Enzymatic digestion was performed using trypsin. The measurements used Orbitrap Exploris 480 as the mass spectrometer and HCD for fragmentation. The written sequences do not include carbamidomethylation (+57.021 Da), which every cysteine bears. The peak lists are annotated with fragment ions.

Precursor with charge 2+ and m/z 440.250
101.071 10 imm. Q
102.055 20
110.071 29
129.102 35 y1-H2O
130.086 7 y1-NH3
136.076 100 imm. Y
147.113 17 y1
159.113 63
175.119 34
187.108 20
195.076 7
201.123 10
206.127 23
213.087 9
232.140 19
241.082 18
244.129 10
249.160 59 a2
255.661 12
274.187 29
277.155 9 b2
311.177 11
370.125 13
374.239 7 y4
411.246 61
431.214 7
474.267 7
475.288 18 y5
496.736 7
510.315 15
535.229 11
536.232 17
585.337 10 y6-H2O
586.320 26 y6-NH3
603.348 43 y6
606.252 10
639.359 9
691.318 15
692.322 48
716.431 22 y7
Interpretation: YLQTGAVK
Conf.: confident, 99%
Modified residues: none
Formula: C40H66N10O12
Explained intensity: 41%
Backbone bonds with an ion: 5 of 7
Observed mass: 878.485 Da
Stretches of unproven order: G5-V7